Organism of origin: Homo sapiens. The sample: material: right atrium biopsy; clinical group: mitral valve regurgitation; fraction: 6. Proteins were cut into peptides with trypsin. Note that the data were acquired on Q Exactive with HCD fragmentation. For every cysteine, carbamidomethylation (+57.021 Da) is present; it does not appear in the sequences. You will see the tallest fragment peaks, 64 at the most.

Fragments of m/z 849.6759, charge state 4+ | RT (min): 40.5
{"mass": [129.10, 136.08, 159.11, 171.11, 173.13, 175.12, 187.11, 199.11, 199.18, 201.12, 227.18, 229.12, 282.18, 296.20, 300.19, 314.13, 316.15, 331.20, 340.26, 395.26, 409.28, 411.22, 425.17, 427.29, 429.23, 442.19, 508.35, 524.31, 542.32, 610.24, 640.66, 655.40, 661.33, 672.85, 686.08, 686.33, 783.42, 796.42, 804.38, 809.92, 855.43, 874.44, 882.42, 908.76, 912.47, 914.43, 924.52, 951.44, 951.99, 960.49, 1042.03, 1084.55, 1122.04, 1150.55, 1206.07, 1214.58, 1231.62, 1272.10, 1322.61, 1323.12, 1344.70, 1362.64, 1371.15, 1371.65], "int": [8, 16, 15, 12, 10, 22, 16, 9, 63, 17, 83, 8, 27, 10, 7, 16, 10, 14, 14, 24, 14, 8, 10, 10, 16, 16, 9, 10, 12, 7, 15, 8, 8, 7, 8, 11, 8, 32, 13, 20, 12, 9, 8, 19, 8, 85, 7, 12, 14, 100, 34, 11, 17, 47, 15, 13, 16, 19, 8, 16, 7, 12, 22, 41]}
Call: ILLSVEPTDQGCYPLNNHLFCKPCHVKR 0.99
Theoretical neutral mass: 3394.6737 Da; Matched intensity: 81%; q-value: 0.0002; Species: Homo sapiens; Residues whose order the peaks leave open: V5-E6, P14-L15, N16-H18, P23-K27
What each peak is:
960.49 → y15++
914.43 → y22+++
227.18 → b2+
199.18 → a2+
1150.55 → y18++
1371.65 → y22++ isotope
1042.03 → y16++
796.42 → y6+
282.18 → int(LSV-H2O)
175.12 → y1+
1371.15 → y22++
1272.10 → y20++
201.12 → int(LS)
1122.04 → y17++
314.13 → int(PTD)
442.19 → int(PTDQ)
187.11 → int(SV)
429.23 → int(LSVE)
1323.12 → y21++ isotope
136.08 → imm(Y)
1231.62 → y9+
640.66 → y15+++
1206.07 → y19-NH3++
159.11 → int(SV-CO)
951.99 → y15-NH3++
409.28 → b4-H2O+
340.26 → b3+
1214.58 → y19++
1362.64 → y22-NH3++
855.43 → y13++
171.11 → int(PT-CO)
1084.55 → y8+
173.13 → int(LS-CO)
316.15 → int(SVE)
427.29 → b4+
508.35 → b5-H2O+
199.11 → int(PT)
1322.61 → y21++
229.12 → int(VE)
655.40 → b6+
1344.70 → y10+
300.19 → int(LSV)
924.52 → y7+
672.85 → y10++